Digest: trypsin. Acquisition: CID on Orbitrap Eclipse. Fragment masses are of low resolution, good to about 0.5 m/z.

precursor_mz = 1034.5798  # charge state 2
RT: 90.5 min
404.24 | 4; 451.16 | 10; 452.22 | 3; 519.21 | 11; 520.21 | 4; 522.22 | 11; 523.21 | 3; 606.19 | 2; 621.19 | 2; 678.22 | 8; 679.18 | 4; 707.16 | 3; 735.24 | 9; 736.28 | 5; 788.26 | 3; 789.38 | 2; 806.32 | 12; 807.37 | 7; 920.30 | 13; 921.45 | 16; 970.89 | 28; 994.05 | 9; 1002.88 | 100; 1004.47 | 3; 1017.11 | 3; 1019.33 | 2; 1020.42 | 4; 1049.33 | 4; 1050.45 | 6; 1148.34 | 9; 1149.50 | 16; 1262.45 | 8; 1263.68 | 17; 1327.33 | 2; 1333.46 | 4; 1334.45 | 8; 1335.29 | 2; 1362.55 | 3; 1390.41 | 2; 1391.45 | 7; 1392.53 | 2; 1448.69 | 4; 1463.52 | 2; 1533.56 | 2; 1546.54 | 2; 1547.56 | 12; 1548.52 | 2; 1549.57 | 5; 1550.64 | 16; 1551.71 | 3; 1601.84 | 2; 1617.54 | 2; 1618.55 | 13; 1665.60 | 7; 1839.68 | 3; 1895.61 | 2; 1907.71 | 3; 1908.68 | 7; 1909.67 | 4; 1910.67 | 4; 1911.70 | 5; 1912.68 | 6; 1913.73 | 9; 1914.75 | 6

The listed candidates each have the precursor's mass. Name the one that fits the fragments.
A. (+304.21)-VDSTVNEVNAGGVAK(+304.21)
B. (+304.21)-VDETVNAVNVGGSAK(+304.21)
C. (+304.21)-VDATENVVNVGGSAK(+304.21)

Result: A, (+304.21)-VDSTVNEVNAGGVAK(+304.21). b and y ions with a match: 20 for A, 7 for B and 7 for C.

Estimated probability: 99%
Marked peaks:
ion	m/z
b1	404.24
y1	451.16
y1 M+1	452.22
b2	519.21
b2 M+1	520.21
y2	522.22
y2 M+1	523.21
b3	606.19
y3	621.19
y4	678.22
b4	707.16
y5	735.24
y5 M+1	736.28
y6 or b5	806.32
b6 or y7	920.30
y8	1019.33
b7	1049.33
b8 or y9	1148.34
b10	1333.46
a11	1362.55
b11	1390.41
b13	1546.54
y13	1549.57
b14	1617.54